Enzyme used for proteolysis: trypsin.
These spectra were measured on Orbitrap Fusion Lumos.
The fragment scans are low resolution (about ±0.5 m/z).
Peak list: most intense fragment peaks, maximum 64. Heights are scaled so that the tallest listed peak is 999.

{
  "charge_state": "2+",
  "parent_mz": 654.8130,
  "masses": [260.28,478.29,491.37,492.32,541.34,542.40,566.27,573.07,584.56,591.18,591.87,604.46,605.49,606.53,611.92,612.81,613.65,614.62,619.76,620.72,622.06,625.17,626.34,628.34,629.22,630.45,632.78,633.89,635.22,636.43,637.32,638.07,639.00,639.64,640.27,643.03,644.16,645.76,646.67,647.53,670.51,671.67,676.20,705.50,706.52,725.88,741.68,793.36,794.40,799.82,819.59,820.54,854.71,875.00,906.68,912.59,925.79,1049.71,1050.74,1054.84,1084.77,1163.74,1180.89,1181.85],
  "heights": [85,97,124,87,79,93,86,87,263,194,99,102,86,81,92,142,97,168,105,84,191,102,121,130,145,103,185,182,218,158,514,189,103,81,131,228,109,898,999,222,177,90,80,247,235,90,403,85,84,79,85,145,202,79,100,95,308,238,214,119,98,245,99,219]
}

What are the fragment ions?
y2 at 260.28, y6 at 705.50, y8++ at 478.29, y10++ at 542.40, b5 at 491.37, b6 at 604.46, b8 at 820.54, parent-H2O++ at 645.76, parent-NH3++ at 646.67

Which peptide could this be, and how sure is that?
(-17.03)-QNAGHISENDLK
Confidence in the match: 95%

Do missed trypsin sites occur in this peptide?
The peptide contains none.

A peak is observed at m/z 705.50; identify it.
The ion y6 accounts for m/z 705.50: the last 6 residues (SENDLK), charge 1+.